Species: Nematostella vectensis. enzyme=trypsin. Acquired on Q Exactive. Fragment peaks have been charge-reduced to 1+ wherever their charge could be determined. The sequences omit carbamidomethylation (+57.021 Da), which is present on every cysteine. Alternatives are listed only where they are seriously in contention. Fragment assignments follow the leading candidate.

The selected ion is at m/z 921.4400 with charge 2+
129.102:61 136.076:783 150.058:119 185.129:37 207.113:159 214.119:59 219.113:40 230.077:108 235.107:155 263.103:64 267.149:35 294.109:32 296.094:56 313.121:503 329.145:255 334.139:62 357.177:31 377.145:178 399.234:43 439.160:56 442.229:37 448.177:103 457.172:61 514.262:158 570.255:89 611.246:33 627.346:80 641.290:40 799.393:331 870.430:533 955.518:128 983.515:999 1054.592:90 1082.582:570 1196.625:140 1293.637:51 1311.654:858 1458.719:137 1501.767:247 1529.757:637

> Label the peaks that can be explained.
- 150.058: y1 +M
- 313.121: y2 +Y
- 399.234: b3 +RLE
- 514.262: b4 +D
- 627.346: b5 +L
- 799.393: b7 +GD
- 870.430: b8 +A
- 983.515: b9 +I
- 1082.582: b10 +V
- 1196.625: b11 +N
- 1311.654: b12 +D
- 1458.719: b13 +F
- 1529.757: b14 +A
- 1293.637: b12-H2O
- 955.518: a9
- 1054.592: a10
- 1501.767: a14
- 185.129: int(AI)
- 207.113: int(AY-CO)
- 214.119: int(VN)
- 219.113: int(FA)
- 230.077: int(ND)
- 235.107: int(AY)
- 263.103: int(DF)
- 329.145: int(VND)
- 334.139: int(DFA)
- 357.177: int(LGDA)
- 377.145: int(NDF)
- 442.229: int(IVND)
- 136.076: imm Y

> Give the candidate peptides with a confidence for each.
RLEDLGDAIVNDFAYM (0.99)

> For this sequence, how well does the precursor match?
Computed m/z 921.4406, giving -0.6 ppm error.

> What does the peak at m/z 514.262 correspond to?
The ion at m/z 514.262 is b4, corresponding to the first 4 residues (RLED), charge 1+.